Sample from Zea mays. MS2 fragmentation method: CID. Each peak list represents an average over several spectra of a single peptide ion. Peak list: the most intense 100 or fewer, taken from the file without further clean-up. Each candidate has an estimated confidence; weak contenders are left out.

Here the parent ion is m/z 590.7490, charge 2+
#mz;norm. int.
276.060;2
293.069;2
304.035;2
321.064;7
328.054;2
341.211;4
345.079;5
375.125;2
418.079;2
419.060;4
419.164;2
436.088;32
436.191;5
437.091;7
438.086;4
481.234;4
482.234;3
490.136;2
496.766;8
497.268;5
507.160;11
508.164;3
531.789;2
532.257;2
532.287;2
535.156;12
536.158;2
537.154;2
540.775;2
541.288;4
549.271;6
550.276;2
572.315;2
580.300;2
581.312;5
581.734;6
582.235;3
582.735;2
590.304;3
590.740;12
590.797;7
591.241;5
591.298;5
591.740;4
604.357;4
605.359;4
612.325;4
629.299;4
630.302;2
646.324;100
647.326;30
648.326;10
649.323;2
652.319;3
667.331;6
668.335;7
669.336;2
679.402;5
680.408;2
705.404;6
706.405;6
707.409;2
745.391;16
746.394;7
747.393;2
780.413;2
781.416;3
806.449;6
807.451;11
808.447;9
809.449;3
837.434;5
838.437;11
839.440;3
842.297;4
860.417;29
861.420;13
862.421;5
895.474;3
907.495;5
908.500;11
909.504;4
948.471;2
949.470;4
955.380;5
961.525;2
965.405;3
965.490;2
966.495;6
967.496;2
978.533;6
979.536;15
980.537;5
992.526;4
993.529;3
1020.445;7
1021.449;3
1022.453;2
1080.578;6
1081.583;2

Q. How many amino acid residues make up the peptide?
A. Residue count: 9.

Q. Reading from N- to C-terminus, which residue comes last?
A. Arginine, written R.

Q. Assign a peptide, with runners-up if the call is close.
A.
1. C[+57.0215]C[+57.0215]DVPIC[+57.0215]TR (prob. 0.99)

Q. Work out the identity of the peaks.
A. 646.324 -> y5, 436.088 -> b3, 647.326 -> y5 isotope, 860.417 -> y7, 745.391 -> y6, 861.420 -> y7 isotope, 535.156 -> b4, 590.740 -> prec^2+, 507.160 -> a4, 648.326 -> y5 2nd isotope, 746.394 -> y6 isotope, 321.064 -> b2, 437.091 -> b3 isotope, 1020.445 -> y8, 581.734 -> prec-18^2+, 549.271 -> y4, 591.241 -> prec^2+ isotope, 862.421 -> y7 2nd isotope, 436.191 -> y3, 438.086 -> b3 2nd isotope, 591.740 -> prec^2+ 2nd isotope, 629.299 -> y5-17, 582.235 -> prec-18^2+ isotope, 508.164 -> a4 isotope, 1021.449 -> y8 isotope, 536.158 -> b4 isotope, 418.079 -> b3-18, 419.164 -> y3-17, 293.069 -> a2, 582.735 -> prec-18^2+ 2nd isotope, 375.125 -> int. C[+57.0215]DV, 649.323 -> y5 3rd isotope, 630.302 -> y5-17 isotope, 1022.453 -> y8 2nd isotope, 747.393 -> y6 2nd isotope, 550.276 -> y4 isotope, 276.060 -> int. C[+57.0215]D